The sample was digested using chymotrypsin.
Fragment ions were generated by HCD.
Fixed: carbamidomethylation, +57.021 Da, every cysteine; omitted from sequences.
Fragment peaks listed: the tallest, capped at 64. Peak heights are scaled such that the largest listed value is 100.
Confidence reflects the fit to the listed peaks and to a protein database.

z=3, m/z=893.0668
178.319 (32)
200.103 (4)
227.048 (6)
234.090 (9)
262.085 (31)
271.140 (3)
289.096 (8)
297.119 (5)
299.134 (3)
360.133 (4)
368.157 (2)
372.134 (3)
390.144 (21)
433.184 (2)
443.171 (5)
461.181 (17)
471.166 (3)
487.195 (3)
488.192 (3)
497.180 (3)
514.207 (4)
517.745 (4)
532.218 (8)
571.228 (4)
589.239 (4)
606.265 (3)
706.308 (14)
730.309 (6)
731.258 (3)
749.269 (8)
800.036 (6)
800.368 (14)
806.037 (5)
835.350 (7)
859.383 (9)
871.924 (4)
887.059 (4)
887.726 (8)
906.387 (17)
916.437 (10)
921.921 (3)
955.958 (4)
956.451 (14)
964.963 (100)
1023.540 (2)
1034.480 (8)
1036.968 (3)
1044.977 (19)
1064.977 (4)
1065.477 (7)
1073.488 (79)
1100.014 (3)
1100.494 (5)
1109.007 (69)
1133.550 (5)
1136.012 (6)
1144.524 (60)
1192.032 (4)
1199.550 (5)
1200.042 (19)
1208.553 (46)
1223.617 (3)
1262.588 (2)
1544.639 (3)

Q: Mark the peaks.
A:
706.308  y5
835.350  y6 +E
906.387  y7 +A
1034.480  y8 +K
517.745  y8^2
1133.550  y9 +V
1262.588  y10 +E
916.437  y15^2
964.963  y16^2 +P
1044.977  y17^2 +C
1073.488  y18^2 +G
1109.007  y19^2 +A
1144.524  y20^2 +A
1208.553  y21^2 +Q
806.037  y21^3
859.383  y22^3 +C
262.085  b2 +TC
390.144  b3 +Q
461.181  b4 +A
532.218  b5 +A
589.239  b6 +G
749.269  b7 +C
1544.639  b14
921.921  b17^2 +VKA
1100.014  b20^2 +EAR
955.958  y16-H2O^2
956.451  y16-NH3^2
1064.977  y18-NH3^2
1100.494  y19-NH3^2
1136.012  y20-NH3^2
1199.550  y21-H2O^2
1200.042  y21-NH3^2
372.134  b3-H2O
443.171  b4-H2O
514.207  b5-H2O
571.228  b6-H2O
731.258  b7-H2O
234.090  a2
433.184  a4
887.059  precursor-H2O^3
200.103  int QA
271.140  int QAA
289.096  int CQ
360.133  int CQA
1065.477  y18-NH3^2 iso1

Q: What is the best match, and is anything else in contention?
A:
  TCQAAGCPPGRVCEVKAEARNCW (99%)